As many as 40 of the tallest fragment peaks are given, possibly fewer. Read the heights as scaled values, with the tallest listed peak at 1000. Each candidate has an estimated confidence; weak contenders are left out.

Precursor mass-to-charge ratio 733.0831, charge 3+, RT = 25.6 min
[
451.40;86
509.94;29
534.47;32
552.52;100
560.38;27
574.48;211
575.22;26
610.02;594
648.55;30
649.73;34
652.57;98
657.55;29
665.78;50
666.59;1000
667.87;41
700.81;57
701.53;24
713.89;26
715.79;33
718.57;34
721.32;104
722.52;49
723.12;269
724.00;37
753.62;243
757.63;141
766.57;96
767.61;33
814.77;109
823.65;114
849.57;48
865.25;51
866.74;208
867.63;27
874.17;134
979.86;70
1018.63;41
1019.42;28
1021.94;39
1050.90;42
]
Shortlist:
* [+304.2071]-TVSTTSHEAILSNTK[+304.2071] (0.99)
Mods: a TMTpro tag on the N-terminus and a TMTpro tag on K15
Elemental formula: C82[13C]14H163N21[15N]4O32
Calculated mass: 2196.2247 Da
Error: +1.3 ppm
Intensity explained: 80%
Backbone bonds with an ion: 8 of 14
From protein: Nuclear factor of activated T-cells, cytoplasmic 1 (NFATC1, O95644)
Species: Homo sapiens
Observed mass: 2196.227 Da
Order not shown by the fragments: T1-H7
Peak annotations: 666.59 (y(3)) | 610.02 (b(9) 2+) | 723.12 (b(11) 2+) | 753.62 (y(4)) | 574.48 (b(8) 2+ or b(3)-H2O) | 866.74 (y(5)) | 757.63 (b(12)-H2O 2+) | 874.17 (b(14) 2+) | 823.65 (b(13) 2+) | 814.77 (b(13)-H2O 2+) | 552.52 (y(2)) | 766.57 (b(12) 2+ or a(5)) | 451.40 (y(1)) | 979.86 (y(6)) | 1050.90 (y(7)) | 1018.63 (b(7)) | 534.47 (y(2)-H2O) | 648.55 (y(3)-H2O) | 509.94 (b(7) 2+) | 867.63 (y(5) M+1)

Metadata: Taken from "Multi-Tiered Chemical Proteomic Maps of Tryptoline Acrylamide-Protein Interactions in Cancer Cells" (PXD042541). The biological material was derived from Homo sapiens. The sample: strain: Ramos; material: cells. Digest: trypsin. The technique used to fragment the peptides was CID. Low-resolution MS/MS; allow 0.5 m/z on fragment masses.